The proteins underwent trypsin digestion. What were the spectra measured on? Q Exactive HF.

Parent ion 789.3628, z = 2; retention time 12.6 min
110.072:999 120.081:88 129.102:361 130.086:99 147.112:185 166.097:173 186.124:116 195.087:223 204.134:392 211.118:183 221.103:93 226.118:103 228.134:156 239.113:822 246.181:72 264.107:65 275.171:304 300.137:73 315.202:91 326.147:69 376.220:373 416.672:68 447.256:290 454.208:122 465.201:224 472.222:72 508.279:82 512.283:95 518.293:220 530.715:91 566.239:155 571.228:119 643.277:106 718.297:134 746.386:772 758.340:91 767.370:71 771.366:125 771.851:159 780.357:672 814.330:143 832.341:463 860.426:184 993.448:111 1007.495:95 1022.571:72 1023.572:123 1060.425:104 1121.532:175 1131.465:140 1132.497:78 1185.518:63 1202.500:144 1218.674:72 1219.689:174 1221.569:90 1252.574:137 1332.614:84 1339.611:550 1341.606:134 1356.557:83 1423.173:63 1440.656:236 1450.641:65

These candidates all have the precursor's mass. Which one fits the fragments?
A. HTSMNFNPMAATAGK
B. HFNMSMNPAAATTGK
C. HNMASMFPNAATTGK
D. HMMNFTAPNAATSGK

A (HTSMNFNPMAATAGK).

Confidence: 0.99
Ions assigned: {"110.072": "imm. H", "120.081": "imm. F", "129.102": "y1-H2O", "130.086": "y1-NH3", "147.112": "y1", "186.124": "y2-H2O", "204.134": "y2", "211.118": "a2", "221.103": "b2-H2O", "239.113": "b2", "275.171": "y3", "300.137": "int PMA", "326.147": "b3", "376.220": "y4", "416.672": "b7++", "447.256": "y5", "465.201": "b8++", "472.222": "int PMAAT", "518.293": "y6", "530.715": "b9++", "566.239": "b10++", "571.228": "b5", "643.277": "b12-H2O++", "718.297": "b6", "746.386": "y8", "780.357": "p-H2O++", "814.330": "b7-H2O", "832.341": "b7", "860.426": "y9", "1007.495": "y10", "1060.425": "b9", "1121.532": "y11", "1131.465": "b10", "1202.500": "b11", "1252.574": "y12", "1339.611": "y13", "1440.656": "y14"}